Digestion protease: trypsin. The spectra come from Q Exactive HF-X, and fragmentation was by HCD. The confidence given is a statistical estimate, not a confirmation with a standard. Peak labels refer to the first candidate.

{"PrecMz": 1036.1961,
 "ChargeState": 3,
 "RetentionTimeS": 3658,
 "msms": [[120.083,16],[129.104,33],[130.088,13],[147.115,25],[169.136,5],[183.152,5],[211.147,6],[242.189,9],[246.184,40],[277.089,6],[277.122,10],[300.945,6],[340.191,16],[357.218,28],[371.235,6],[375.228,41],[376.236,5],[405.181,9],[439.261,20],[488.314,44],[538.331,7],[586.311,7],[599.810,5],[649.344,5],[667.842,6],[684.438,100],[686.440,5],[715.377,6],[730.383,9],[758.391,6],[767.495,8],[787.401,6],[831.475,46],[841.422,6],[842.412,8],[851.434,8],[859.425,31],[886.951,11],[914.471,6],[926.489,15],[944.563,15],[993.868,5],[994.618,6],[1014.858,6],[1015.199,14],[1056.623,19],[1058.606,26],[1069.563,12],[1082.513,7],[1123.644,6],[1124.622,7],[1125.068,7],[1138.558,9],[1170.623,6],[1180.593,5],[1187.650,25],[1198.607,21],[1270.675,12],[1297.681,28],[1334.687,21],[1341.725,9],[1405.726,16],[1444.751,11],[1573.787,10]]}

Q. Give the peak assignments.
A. 120.083 = imm(F), 129.104 = y1-H2O, 130.088 = y1-NH3, 147.115 = y1, 183.152 = int PL-CO, 211.147 = int PL, 242.189 = b2, 246.184 = y2, 277.089 = int M[+15.9949]E, 277.122 = int FE, 340.191 = int EPL, 357.218 = y3-H2O, 371.235 = b3, 375.228 = y3, 405.181 = int FEQ, 439.261 = int PLEV, 488.314 = y4, 538.331 = int PVLEV, 599.810 = b11 2+, 649.344 = b12 2+, 667.842 = y11 2+, 684.438 = y6, 715.377 = int PLEVFE, 730.383 = b7, 758.391 = y13-H2O 2+, 787.401 = b14 2+, 831.475 = y7, 841.422 = b8-H2O, 851.434 = b15 2+, 859.425 = b8, 886.951 = b16 2+, 944.563 = y8, 1014.858 = prec-CH4SO 3+, 1015.199 = prec-CH4SO 3+ M+1, 1058.606 = y9, 1069.563 = b10, 1123.644 = y10-CH4SO, 1138.558 = b20 2+, 1170.623 = y10-NH3, 1180.593 = b11-H2O, 1187.650 = y10, 1198.607 = b11, 1297.681 = b12, 1334.687 = y11, 1341.725 = y12-CH4SO, 1405.726 = y12, 1444.751 = b13, 1573.787 = b14

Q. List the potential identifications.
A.
- IKESTGNEPLEVFEQAM[+15.9949]ENIM[+15.9949]PVLEVK (0.99)